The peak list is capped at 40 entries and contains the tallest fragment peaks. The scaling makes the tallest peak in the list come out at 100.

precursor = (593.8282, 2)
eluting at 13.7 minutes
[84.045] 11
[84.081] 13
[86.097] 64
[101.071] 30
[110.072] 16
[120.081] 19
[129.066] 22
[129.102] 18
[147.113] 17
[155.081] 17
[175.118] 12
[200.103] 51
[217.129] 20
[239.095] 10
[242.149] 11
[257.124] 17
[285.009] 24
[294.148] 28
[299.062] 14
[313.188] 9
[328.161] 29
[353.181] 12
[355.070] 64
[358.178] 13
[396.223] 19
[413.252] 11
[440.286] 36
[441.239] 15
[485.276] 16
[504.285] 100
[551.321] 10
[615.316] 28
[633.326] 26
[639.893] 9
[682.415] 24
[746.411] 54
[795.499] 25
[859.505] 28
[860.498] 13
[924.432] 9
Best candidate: AGAQLLEPIM[Oxidation]K
Assignment confidence: 65%
Other contenders: AGAQLIEPIM[Oxidation]K (prob. 30%)
Neutral mass: 1185.642 Da
Matched peaks (top candidate):
84.045 imm E-18
84.081 imm K-17
86.097 imm L/I
101.071 a2
129.066 b2
129.102 y1-18
147.113 y1
200.103 b3
242.149 int QL
257.124 int GAQ
294.148 y2
313.188 int AQL
328.161 b4
358.178 int PIM[Oxidation]
440.286 y4-64
485.276 y8-18^2
504.285 y4
615.316 y5-18
633.326 y5
682.415 y6-64
746.411 y6
795.499 y7-64

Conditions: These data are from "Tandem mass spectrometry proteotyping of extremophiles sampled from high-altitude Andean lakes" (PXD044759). Experimental condition: organism: unclassified Chromatiaceae bacterium; strain: isolate SS13; material: cells. Digest: trypsin. Recorded on Q Exactive HF.